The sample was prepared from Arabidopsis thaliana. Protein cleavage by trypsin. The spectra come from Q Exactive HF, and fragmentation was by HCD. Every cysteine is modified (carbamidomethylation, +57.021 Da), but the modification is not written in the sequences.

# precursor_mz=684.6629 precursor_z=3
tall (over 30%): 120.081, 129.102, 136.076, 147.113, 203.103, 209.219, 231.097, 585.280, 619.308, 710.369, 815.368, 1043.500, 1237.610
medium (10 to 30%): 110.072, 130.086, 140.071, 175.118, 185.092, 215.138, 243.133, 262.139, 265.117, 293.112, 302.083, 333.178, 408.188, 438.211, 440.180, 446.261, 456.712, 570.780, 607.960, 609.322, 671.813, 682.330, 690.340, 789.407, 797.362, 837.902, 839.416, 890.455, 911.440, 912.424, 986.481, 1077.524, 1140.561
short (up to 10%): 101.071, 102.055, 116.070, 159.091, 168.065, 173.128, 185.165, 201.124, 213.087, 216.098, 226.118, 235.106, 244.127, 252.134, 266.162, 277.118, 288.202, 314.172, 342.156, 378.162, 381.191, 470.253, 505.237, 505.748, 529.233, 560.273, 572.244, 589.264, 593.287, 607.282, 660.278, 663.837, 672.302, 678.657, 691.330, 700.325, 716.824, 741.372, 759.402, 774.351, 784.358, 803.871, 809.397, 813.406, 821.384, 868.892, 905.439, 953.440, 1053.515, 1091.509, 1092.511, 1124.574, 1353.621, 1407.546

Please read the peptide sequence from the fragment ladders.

Converting the precursor at m/z 684.6629 (3+) to neutral mass gives 2050.967 Da.

y-ion series, C-terminus onward, starting at 19.018 (water plus a proton):
y1 147.113: +128.095 = K
y2 262.139: +115.026 = D
y3 333.178: +71.039 = A
y4 446.261: +113.083 = L/I
y5 609.322: +163.061 = Y
y6 710.369: +101.047 = T
y7 839.416: +129.047 = E
y8 986.481: +147.065 = F
y9 1043.500: +57.019 = G
y10 1140.561: +97.061 = P
y11 1237.610: +97.049 = P
From the end of the y ladder to the whole peptide (MH+): 814.36 = residues left unassigned

b-ion series, N-terminus onward, starting at 1.007 (a proton):
b2 231.097: +230.090 = maybe E + T, or M + V; order not shown
b3 378.162: +147.065 = F
b5 572.244: +194.082 = maybe G + H; order not shown
b7 815.368: +243.124 = maybe D + K, or R + S; order not shown
b8 912.424: +97.056 = P

Result: [230.090 Da]F[194.082 Da][243.124 Da]PPGFETYLADK, incomplete where a mass is shown. Each L may be isoleucine.

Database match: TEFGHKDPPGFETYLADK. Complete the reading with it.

230.090 = TE (calculated 230.090)
194.082 = GH (calculated 194.080)
243.124 = KD (calculated 243.122)
Whole peptide: calculated 2050.964 Da, measured 2050.967.

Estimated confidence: 0.99
Annotation: a2 at 203.103 | y11(2+) at 619.308 | b2 at 231.097 | imm(Y) at 136.076 | b7 at 815.368 | y9 at 1043.500 | y1-18 at 129.102 | imm(F) at 120.081 | y11 at 1237.610 | y1 at 147.113 | y6 at 710.369 | y7 at 839.416 | y16(2+) at 911.440 | y2 at 262.139 | y3 at 333.178 | y10 at 1140.561 | b7-18 at 797.362 | b8(2+) at 456.712 | y10(2+) at 570.780 | internal-TY at 265.117 | internal-GHKD at 438.211 | imm(H) at 110.072 | y8 at 986.481 | b6-18 at 682.330 | b7(2+) at 408.188 | y5 at 609.322 | y1-17 at 130.086 | y4 at 446.261 | y15(2+) at 837.902 | b8 at 912.424 | b12(2+) at 671.813 | b6-17(2+) at 342.156 | b2-18 at 213.087 | precursor-18(3+) at 678.657 | b11(2+) at 607.282 | imm(E) at 102.055 | b5 at 572.244 | b9(2+) at 505.237 | b14(2+) at 803.871 | y14(2+) at 809.397 | internal-FGHK at 470.253 | b17(2+) at 953.440 | internal-HK at 266.162 | internal-EF at 277.118 | internal-PPG at 252.134 | y2-18 at 244.127 | b3 at 378.162
Apparently also in the isolation window: EIAYTVSAEDIR/2 at m/z 683.85, with y1 at 175.118 | b2 at 243.133 | y2 at 288.202 | b3 at 314.172 | y6 at 690.340 | y7 at 789.407 | y8 at 890.455 | y9 at 1053.515